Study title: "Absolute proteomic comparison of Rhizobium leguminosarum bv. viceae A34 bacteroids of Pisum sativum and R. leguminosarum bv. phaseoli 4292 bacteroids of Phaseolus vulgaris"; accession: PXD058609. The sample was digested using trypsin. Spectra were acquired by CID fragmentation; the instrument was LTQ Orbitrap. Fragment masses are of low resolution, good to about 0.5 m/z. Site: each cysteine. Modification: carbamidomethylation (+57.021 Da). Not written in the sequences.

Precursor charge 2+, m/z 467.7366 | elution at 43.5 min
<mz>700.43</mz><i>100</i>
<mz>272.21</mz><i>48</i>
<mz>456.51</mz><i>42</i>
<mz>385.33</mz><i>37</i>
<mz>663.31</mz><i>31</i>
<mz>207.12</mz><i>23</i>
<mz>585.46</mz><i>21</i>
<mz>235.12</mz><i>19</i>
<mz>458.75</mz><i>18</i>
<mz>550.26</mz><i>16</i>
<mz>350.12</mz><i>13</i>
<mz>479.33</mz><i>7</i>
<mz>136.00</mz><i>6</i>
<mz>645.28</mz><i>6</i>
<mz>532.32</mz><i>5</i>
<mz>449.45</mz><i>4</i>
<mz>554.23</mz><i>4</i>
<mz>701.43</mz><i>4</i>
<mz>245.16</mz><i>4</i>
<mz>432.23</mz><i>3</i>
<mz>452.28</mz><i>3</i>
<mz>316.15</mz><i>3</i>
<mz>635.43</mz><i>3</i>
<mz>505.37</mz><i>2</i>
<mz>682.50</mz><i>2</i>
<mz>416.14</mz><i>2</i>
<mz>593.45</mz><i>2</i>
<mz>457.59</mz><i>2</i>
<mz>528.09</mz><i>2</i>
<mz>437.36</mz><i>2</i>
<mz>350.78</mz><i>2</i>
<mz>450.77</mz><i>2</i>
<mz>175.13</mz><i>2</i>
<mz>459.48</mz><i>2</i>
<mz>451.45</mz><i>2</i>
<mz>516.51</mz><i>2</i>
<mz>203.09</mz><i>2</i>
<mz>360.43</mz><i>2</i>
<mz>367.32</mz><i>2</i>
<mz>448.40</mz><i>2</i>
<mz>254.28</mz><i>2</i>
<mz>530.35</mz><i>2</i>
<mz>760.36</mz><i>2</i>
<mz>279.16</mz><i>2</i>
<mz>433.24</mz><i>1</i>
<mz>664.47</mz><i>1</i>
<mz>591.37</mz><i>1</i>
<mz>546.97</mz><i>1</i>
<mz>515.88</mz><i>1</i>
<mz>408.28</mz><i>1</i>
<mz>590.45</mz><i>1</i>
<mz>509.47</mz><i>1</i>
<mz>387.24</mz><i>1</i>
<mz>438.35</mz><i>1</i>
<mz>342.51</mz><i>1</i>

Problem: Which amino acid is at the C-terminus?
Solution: Arginine, symbol R.

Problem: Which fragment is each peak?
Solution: 136.00: immonium Y | 207.12: a2 | 235.12: b2 | 272.21: y2 | 350.12: b3 | 385.33: y3 | 432.23: y7^2+ | 456.51: y4 | 457.59: y4 isotope | 458.75: prec-H2O^2+ | 479.33: b4 | 532.32: b5-H2O | 550.26: b5 | 585.46: y5 | 635.43: a6 | 645.28: b6-H2O | 663.31: b6 | 664.47: b6 isotope | 682.50: y6-H2O | 700.43: y6 | 701.43: y6 isotope

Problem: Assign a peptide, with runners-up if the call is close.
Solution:
1) AYDEALPR (high)

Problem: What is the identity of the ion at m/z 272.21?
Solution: Identity of m/z 272.21: y2 - the last 2 residues (PR), charge 1+.

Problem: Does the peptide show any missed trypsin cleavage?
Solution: Zero missed sites.